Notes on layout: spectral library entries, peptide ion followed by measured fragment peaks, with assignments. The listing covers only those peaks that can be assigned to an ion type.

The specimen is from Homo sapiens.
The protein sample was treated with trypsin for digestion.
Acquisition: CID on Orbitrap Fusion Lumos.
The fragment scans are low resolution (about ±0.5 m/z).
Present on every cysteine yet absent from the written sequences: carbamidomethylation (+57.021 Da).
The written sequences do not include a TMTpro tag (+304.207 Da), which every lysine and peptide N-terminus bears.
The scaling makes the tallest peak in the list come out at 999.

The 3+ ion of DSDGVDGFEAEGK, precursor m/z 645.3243
319.3	21	y3^2
419.3	35	y5^2
451.4	289	y1
452.4	41	y1 isotope
475.8	22	b7^2
507.3	45	b2
508.4	999	y2
509.4	151	y2 isotope
540.3	56	b8-18^2
549.3	296	b8^2
604.8	65	b9-18^2
613.8	464	b9^2
637.4	182	y3
638.4	44	y3 isotope
649.4	197	b10^2
708.5	120	y4
709.3	31	y4 isotope
713.9	599	b11^2
714.4	360	y11^2
742.3	150	b12^2
778.4	139	b5
779.4	30	b5 isotope
837.5	32	y5
893.5	57	b6
894.5	27	b6 isotope
950.4	117	b7
951.4	25	b7 isotope
1097.6	187	b8
1098.6	69	b8 isotope
1226.5	94	b9
1227.5	52	b9 isotope
Est. probability: 0.99